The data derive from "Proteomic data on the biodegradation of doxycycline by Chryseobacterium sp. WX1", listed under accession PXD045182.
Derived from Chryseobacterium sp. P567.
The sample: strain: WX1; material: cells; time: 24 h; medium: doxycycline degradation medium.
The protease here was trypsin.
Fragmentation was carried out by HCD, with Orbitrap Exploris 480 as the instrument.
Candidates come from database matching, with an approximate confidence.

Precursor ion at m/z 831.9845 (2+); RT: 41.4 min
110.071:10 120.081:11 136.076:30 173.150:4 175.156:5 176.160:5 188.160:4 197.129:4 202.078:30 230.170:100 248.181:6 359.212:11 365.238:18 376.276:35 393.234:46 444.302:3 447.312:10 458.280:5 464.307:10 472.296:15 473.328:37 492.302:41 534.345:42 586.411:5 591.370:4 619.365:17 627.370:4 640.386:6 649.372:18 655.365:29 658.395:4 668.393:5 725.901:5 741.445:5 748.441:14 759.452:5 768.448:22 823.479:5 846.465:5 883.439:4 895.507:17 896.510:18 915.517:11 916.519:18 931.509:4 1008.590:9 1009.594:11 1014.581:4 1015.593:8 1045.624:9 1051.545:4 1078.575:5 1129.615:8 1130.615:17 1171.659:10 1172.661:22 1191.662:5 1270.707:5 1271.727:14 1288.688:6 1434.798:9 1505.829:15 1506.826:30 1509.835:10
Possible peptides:
1. [TMT6plex]-YVYLFVDSAK[TMT6plex] (highly likely, 90%)
Calculated mass: 1661.9434 Da
Bond coverage: 9 of 9
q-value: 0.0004
Neutral mass: 1661.954 Da
Order not shown by the fragments: none
Labelled peaks: 376.276 is y1+; 447.312 is y2+; 534.345 is y3+; 649.372 is y4+; 748.441 is y5+; 895.507 is y6+; 1008.590 is y7+; 1171.659 is y8+; 393.234 is b1+; 492.302 is b2+; 655.365 is b3+; 768.448 is b4+; 915.517 is b5+; 1014.581 is b6+; 1129.615 is b7+; 365.238 is a1+; 464.307 is a2+; 627.370 is a3+; 120.081 is Imm-F; 136.076 is Imm-Y; 230.170 is intact tag; 896.510 is y6+ M+1; 1009.594 is y7+ M+1